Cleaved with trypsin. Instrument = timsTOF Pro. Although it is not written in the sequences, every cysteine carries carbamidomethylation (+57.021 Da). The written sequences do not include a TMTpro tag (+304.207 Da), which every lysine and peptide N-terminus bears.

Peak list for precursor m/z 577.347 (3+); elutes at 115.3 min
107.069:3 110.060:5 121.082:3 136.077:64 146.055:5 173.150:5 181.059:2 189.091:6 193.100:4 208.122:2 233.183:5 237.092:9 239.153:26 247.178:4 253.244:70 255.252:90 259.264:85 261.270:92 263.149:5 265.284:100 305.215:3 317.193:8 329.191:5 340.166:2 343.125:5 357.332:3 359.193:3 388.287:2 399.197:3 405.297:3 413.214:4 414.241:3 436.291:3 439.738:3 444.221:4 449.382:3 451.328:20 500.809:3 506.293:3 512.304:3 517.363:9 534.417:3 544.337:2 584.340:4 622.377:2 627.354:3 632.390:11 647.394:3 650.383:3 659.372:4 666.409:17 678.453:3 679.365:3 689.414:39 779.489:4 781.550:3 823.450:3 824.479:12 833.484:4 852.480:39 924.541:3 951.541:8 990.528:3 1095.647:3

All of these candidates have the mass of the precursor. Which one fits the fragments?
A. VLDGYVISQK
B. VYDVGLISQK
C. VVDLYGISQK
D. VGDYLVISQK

(A)

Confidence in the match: 99%
Assignments:
666.41 y3 +SQK
779.49 y4 +I
517.36 b2 +VL
632.39 b3 +D
689.41 b4 +G
852.48 b5 +Y
951.54 b6 +V
512.30 y6-H2O^2
824.48 a5
136.08 imm Y
305.22 whole tag